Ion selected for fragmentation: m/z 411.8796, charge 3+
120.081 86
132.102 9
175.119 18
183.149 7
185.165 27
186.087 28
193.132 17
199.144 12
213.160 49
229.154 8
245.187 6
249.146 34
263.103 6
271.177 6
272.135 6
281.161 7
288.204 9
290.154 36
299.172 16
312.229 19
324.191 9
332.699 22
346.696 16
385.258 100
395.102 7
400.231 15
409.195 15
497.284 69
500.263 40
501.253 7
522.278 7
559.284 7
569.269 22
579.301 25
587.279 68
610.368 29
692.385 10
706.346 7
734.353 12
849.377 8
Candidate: RVEDSFDPIR
Conf.: 0.98
PTMs: none
Molecular formula: C53H84N16O18
Precursor error: +1.6 ppm
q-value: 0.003
Measured neutral mass: 1232.617 Da
Order not fixed by the main ion series: R1-S5
Peaks accounted for: 120.081 is b2-NH3 2+; 175.119 is y1; 193.132 is y3 2+; 271.177 is y2-NH3; 288.204 is y2; 385.258 is y3; 559.284 is a5; 569.269 is b5-H2O; 587.279 is b5; 734.353 is b6; 849.377 is b7

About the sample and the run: Sample details: organism: Desulfofundulus kuznetsovii; strain: TPOSR; material: cells; genotype: wild type; treatment: electron donor: butanol; dose: 5 mM; medium: sulfate basal medium with cobalt and vitamin B12; time: mid-exponential phase; setting: 55 °C. The digesting enzyme was trypsin. Instrument: Orbitrap Exploris 480 (fragmentation by HCD).